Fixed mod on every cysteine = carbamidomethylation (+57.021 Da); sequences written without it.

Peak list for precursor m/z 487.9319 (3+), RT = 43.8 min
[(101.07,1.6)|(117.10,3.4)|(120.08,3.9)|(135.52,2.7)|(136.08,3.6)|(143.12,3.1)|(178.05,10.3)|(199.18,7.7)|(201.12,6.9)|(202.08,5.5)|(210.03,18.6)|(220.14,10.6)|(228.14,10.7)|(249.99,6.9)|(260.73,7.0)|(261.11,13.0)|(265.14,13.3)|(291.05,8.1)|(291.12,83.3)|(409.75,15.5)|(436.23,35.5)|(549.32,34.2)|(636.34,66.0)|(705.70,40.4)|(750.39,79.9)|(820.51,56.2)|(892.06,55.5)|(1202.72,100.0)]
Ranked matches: {"ISNVGLQNSLNFR": "90%"}
Mods: none; Precursor mass error: +0.2 ppm; Bonds covered: 5 of 12; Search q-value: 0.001; Order not shown by the fragments: I1-S2, N3-Q7, N11-R13
Fragment ions:
101.07,immonium Q
120.08,immonium F
201.12,b2
436.23,y3
549.32,y4
636.34,y5
750.39,y6

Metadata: Proteins were digested with trypsin. What were the spectra measured on? Q Exactive.